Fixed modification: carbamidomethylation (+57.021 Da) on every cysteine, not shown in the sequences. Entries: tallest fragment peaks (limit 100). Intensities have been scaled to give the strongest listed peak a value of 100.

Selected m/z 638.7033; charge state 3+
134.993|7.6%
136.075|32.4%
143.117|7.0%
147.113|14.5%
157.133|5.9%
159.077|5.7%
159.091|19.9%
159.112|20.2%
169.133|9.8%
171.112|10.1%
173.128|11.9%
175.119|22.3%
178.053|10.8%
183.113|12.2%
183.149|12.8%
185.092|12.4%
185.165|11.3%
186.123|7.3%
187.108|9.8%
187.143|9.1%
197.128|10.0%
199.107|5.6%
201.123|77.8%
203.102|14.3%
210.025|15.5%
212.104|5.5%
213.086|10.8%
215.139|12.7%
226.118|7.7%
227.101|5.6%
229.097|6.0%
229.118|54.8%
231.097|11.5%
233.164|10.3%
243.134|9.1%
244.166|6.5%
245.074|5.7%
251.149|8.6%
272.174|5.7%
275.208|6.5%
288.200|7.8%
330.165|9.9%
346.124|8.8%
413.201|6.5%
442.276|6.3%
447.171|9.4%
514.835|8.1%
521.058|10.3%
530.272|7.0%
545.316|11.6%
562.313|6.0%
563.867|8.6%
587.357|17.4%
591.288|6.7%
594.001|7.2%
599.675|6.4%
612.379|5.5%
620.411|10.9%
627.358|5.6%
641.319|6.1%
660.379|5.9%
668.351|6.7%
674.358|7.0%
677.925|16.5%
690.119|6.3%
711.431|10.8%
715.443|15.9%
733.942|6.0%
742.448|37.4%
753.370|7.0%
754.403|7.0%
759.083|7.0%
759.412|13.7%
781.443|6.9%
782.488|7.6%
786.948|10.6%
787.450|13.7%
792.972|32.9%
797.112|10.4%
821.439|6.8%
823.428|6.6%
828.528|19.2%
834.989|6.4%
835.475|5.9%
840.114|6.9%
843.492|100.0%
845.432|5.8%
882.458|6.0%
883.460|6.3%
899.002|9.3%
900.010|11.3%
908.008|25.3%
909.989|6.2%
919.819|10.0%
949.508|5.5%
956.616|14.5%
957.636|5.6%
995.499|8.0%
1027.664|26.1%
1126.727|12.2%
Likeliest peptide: VETTEDLVAKLKEIGRI (0.99)
Calculated monoisotopic mass: 1913.0833 Da; Error: +2.5 ppm; Backbone bonds with an ion: 13 of 16; From protein: Electron transfer flavoprotein subunit beta (ETFB, P38117); Residues: 239-255; Order not fixed by the main ion series: E13-G15, R16-I17
Fragment assignments: 288.20 y2, 587.36 y5, 715.44 y6, 828.53 y7, 956.62 y8, 1027.66 y9, 1126.73 y10, 563.87 y10²⁺, 620.41 y11²⁺, 677.93 y12²⁺, 742.45 y13²⁺, 792.97 y14²⁺, 843.49 y15²⁺, 908.01 y16²⁺, 229.12 b2, 330.17 b3, 733.94 y13-NH3²⁺, 834.99 y15-NH3²⁺, 899.00 y16-H2O²⁺, 413.20 b4-H2O, 201.12 a2, 143.12 int(VA-CO), 171.11 int(VA), 185.09 int(TT-H2O), 203.10 int(TT), 213.09 int(ET-H2O), 215.14 int(EI-CO), 231.10 int(ET), 243.13 int(EI), 245.07 int(ED), 346.12 int(TED), 447.17 int(TTED)

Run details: Organisms in this study: Homo sapiens and Mus musculus. Digest: trypsin. Instrument of acquisition: Q Exactive.